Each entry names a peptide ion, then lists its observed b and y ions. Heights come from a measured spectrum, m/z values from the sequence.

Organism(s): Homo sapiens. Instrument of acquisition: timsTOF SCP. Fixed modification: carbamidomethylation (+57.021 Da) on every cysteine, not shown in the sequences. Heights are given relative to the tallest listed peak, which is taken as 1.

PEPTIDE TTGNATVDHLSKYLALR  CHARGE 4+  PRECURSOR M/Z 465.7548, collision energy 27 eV
359.240 [1.00] "y3"
550.832 [0.94] "y9++"
608.346 [0.90] "y10++"
425.761 [0.87] "y7++"
374.167 [0.83] "b4"
708.404 [0.83] "y12++"
743.922 [0.65] "y13++"
763.482 [0.65] "y6"
472.324 [0.53] "y4"
800.944 [0.49] "y14++"
635.388 [0.46] "y5"
850.515 [0.29] "y7"
549.265 [0.28] "b11++"

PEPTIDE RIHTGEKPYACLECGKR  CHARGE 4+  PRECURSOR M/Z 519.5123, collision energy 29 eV
411.733 [1.00] "b7++"
694.363 [0.95] "b6"
577.309 [0.92] "b10++"
649.309 [0.70] "y5"
922.423 [0.67] "y7"
381.700 [0.56] "y6++"
461.715 [0.56] "y7++"
407.251 [0.53] "b3"
834.895 [0.53] "y14++"
360.235 [0.47] "y3"
270.192 [0.42] "b2"
520.266 [0.42] "y4"
565.320 [0.25] "b5"

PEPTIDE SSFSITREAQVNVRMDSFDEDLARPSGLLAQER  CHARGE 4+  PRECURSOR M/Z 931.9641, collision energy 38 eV
485.769 [1.00] "y9++"
655.881 [0.74] "y12++"
777.915 [0.71] "y14++"
522.256 [0.69] "b5"
1075.513 [0.60] "y19++"
788.416 [0.57] "b14++"
911.449 [0.56] "b16++"
503.257 [0.49] "y4"
970.532 [0.43] "y9"
603.809 [0.39] "b11++"
908.447 [0.39] "b8"
1208.048 [0.39] "b21++"
835.429 [0.11] "y15++"

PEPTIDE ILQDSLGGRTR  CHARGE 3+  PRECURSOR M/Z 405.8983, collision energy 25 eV
551.802 [1.00] "y10++"
495.260 [0.73] "y9++"
431.230 [0.70] "y8++"
373.717 [0.67] "y7++"
276.167 [0.56] "y2"
546.311 [0.52] "y5"
470.261 [0.51] "b4"
746.427 [0.33] "y7"
489.289 [0.27] "y4"
659.395 [0.15] "y6"
727.398 [0.06] "b7"

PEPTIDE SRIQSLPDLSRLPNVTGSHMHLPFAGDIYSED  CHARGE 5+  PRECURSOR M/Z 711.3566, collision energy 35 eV
343.203 [1.00] "b6++"
286.661 [0.94] "b5++"
449.243 [0.94] "b8++"
572.315 [0.91] "b5"
263.087 [0.83] "y2"
685.399 [0.79] "b6"
350.119 [0.76] "y3"
838.976 [0.62] "b15++"
1030.056 [0.58] "b19++"
485.283 [0.53] "b4"
513.183 [0.52] "y4"
869.352 [0.47] "y8"
682.312 [0.44] "y12++"
897.479 [0.27] "b8"
357.224 [0.25] "b3"

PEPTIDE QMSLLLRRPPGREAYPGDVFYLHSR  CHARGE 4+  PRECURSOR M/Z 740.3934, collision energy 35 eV
399.210 [1.00] "y3"
512.294 [0.92] "y4"
980.987 [0.92] "y17++"
803.454 [0.87] "b14++"
675.357 [0.76] "y5"
547.275 [0.72] "y9++"
921.494 [0.72] "y7"
855.423 [0.64] "y14++"
573.307 [0.61] "b5"
822.426 [0.57] "y6"
518.764 [0.55] "y8++"
1036.521 [0.54] "y8"
338.182 [0.51] "y5++"
767.935 [0.34] "b13++"
677.333 [0.32] "y11++"
1069.070 [0.32] "b19++"

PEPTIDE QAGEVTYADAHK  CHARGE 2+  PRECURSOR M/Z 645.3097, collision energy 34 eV
805.384 [1.00] "y7"
704.336 [0.86] "y6"
355.209 [0.65] "y3"
541.273 [0.62] "y5"
470.236 [0.61] "y4"
935.411 [0.61] "b9"
904.452 [0.52] "y8"
284.172 [0.49] "y2"
1033.495 [0.49] "y9"
485.235 [0.38] "b5"
386.167 [0.28] "b4"
749.346 [0.14] "b7"

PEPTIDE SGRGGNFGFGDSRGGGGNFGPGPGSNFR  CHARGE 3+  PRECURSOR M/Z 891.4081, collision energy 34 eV
998.954 [1.00] "y21++"
676.316 [0.82] "b7"
810.885 [0.77] "y17++"
444.720 [0.67] "y9++"
523.262 [0.59] "y4"
1072.488 [0.56] "y22++"
677.337 [0.52] "y6"
921.407 [0.47] "b20++"
1052.454 [0.44] "b11"
831.411 [0.28] "y8"
734.358 [0.24] "y7"

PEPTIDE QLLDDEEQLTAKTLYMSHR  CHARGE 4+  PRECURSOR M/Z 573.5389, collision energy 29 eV
530.250 [1.00] "y4"
693.314 [0.60] "y5"
604.316 [0.57] "y10++"
724.888 [0.51] "y12++"
553.792 [0.47] "y9++"
399.210 [0.46] "y3"
660.858 [0.44] "y11++"
585.288 [0.41] "b5"
347.160 [0.38] "y5++"
806.398 [0.35] "y6"
968.957 [0.33] "y16++"
355.234 [0.31] "b3"
911.444 [0.26] "y15++"
1207.625 [0.26] "y10"
470.261 [0.25] "b4"
1035.540 [0.15] "y8"
518.274 [0.14] "y8++"
907.445 [0.12] "y7"

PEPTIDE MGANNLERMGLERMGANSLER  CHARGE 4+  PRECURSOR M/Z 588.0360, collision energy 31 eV
517.264 [1.00] "y9++"
618.321 [0.52] "y5"
417.246 [0.50] "y3"
601.276 [0.50] "b6"
260.106 [0.50] "b3"
666.838 [0.50] "y12++"
304.162 [0.45] "y2"
732.358 [0.44] "y13++"
746.379 [0.44] "y7"
488.192 [0.43] "b5"
1023.488 [0.41] "b19++"
810.409 [0.38] "y14++"
877.420 [0.30] "y8"
966.945 [0.18] "b18++"
689.358 [0.09] "y6"